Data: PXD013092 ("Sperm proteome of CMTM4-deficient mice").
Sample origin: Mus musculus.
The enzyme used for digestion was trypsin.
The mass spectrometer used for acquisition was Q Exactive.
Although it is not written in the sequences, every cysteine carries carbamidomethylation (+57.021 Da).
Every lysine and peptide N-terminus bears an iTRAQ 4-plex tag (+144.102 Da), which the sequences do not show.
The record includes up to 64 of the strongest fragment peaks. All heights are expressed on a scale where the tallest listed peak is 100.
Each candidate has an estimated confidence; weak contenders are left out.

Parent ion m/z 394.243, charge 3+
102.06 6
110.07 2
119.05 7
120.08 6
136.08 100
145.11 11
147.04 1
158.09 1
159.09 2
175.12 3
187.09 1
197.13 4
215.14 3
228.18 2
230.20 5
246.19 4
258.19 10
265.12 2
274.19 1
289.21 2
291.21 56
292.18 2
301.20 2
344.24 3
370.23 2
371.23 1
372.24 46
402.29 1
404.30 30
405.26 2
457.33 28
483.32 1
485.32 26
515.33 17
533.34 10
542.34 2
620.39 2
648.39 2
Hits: {"LNLYELK": 0.98}
Modified residues: only the fixed ones; Formula: C50[13C]6H93N11[15N]2O14; Bond coverage: 6 of 6; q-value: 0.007; Protein: Proteasome subunit beta type-3 (Psmb3, Q9R1P1); Organism: Mus musculus; Measured neutral mass: 1179.707 Da
Labelled peaks:
102.06 6 immonium E
110.07 2 unknown
119.05 7 unknown
120.08 6 unknown
136.08 100 immonium Y
145.11 11 whole tag
147.04 1 unknown
158.09 1 unknown
159.09 2 unknown
175.12 3 unknown
187.09 1 unknown
197.13 4 unknown
215.14 3 unknown
228.18 2 unknown
230.20 5 a1
246.19 4 unknown
258.19 10 b1
265.12 2 unknown
274.19 1 y1-17
289.21 2 unknown
291.21 56 y1
292.18 2 unknown
301.20 2 unknown
344.24 3 a2
370.23 2 unknown
371.23 1 unknown
372.24 46 b2
402.29 1 unknown
404.30 30 y2
405.26 2 unknown
457.33 28 a3
483.32 1 unknown
485.32 26 b3
515.33 17 y3-18
533.34 10 y3
542.34 2 unknown
620.39 2 a4
648.39 2 b4